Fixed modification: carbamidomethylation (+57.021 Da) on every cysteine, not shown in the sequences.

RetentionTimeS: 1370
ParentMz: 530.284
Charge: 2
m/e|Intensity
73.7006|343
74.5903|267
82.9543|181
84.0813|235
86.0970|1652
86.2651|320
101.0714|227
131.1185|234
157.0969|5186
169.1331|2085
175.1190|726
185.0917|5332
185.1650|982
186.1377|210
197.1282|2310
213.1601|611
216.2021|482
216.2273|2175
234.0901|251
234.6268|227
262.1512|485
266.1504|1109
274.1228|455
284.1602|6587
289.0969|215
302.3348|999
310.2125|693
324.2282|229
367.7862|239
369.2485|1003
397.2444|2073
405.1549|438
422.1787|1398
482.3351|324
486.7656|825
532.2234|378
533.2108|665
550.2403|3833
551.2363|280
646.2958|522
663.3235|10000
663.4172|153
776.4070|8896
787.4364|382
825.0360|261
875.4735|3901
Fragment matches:
175.1190,y1 +R
262.1512,y2 +S
422.1787,y3 +C
550.2403,y4 +Q
663.3235,y5 +L
776.4070,y6 +I
875.4735,y7 +V
486.7656,y8++ +P
185.0917,b2 +SP
284.1602,b3 +V
397.2444,b4 +I
405.1549,y3-NH3
532.2234,y4-H2O
533.2108,y4-NH3
646.2958,y5-NH3
266.1504,b3-H2O
157.0969,a2
369.2485,a4
169.1331,int(PV-CO)
185.1650,int(VI-CO)
197.1282,int(PV)
213.1601,int(VI)
289.0969,int(QC)
310.2125,int(PVI)
86.0970,L/I immonium
101.0714,Q immonium
Peptide candidates: {"SPVILQCSR": "secure"}
Mods: only the fixed ones
Elemental formula: C44H78N14O14S
Explained intensity: 88%
Bond coverage: 8 of 8
Species: Giardia duodenalis
Order not fixed by the main ion series: none

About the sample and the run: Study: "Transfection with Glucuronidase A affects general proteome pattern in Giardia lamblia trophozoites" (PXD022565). The sample material stems from Giardia duodenalis assemblage B. Protease: trypsin. The instrument in this experiment was Q Exactive HF; ions were fragmented by HCD.